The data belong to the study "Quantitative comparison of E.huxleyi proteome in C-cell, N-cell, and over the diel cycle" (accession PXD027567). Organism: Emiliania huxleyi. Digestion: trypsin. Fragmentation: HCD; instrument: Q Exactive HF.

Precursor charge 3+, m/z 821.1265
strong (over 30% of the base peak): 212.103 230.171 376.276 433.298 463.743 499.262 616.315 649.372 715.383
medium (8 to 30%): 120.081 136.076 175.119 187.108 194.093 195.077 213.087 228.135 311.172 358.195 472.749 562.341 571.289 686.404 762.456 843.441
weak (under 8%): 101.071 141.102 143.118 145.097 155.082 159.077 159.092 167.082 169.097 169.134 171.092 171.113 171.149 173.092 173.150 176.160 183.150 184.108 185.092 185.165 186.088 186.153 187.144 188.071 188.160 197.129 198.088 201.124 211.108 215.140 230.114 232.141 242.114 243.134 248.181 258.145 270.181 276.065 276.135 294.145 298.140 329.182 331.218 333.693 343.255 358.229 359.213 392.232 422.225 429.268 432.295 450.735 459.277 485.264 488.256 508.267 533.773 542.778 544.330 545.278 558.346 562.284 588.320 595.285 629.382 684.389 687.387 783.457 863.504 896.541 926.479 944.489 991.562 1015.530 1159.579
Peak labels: y(1) (376.276), y(2) (433.298), y(3) (562.341), y(4) (649.372), y(5) (762.456), y(6) (863.504), y(7) (991.562), b(1) (359.213), b(2) (488.256), b(3) (545.278), b(4) (616.315), b(5) (715.383), b(6) (843.441), b(7) (944.489), b(8) (1015.530), b(10) (1159.579), y(3)-H2O (544.330), b(7)-H2O (926.479), a(1) (331.218), a(4) (588.320), a(5) (687.387), internal GAV (228.135), internal SGL (258.145), internal GLV (270.181), internal VQT-H2O (311.172), internal VQT (329.182), imm. Q (101.071), intact tag (230.171)
Peptide: (+229.16)-EEGAVQTASGLVVQTLSEGK(+229.16) - 0.99
Mods: a TMT 6/10/11-plex tag on the N-terminus and a TMT 6/10/11-plex tag on K20; Molecular formula: C100[13C]8H183N25[15N]2O37; Calculated mass: 2460.3477 Da; Precursor error: +4.0 ppm; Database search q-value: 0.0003